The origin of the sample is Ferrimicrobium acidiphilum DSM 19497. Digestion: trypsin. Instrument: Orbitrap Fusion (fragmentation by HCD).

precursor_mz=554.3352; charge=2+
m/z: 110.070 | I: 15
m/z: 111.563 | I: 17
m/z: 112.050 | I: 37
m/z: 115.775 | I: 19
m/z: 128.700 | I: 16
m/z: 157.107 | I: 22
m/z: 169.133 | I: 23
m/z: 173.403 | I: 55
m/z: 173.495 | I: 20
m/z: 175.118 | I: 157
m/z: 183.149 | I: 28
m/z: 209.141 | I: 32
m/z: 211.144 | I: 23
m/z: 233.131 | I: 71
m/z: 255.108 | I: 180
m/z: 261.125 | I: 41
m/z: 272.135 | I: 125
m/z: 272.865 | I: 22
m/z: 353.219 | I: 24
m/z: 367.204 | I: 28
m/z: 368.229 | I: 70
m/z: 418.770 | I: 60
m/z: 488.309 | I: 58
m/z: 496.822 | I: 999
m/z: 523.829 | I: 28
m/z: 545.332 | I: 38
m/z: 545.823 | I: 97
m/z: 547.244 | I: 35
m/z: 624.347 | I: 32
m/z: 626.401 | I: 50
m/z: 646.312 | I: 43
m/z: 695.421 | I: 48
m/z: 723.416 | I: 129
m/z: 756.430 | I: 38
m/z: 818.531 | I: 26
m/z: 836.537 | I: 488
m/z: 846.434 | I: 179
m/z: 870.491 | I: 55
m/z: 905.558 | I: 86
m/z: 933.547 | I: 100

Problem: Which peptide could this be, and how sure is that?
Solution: {"DRPLAAVPLR": "99%"}

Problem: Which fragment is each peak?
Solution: 175.118 (y1) | 626.401 (y6) | 836.537 (y8) | 418.770 (y8++) | 496.822 (y9++) | 272.135 (b2) | 624.347 (b6) | 723.416 (b7) | 933.547 (b9) | 157.107 (y1-H2O) | 368.229 (y3-NH3) | 488.309 (y9-NH3++) | 255.108 (b2-NH3) | 695.421 (a7) | 905.558 (a9) | 545.332 (precursor-H2O++) | 545.823 (precursor-NH3++) | 183.149 (int. PL-CO) | 211.144 (int. PL) | 353.219 (int. PLAA)

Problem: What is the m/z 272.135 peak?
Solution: m/z: 272.135 | Ion: b2 | Description: the first 2 residues (DR), charge 1+

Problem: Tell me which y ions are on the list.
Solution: y1, y6, y8 and y9.

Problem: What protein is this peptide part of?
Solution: Exodeoxyribonuclease 7 large subunit (xseA, A0A0D8FT59), residues 144 to 153.

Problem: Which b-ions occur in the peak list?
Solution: b2, b6, b7 and b9.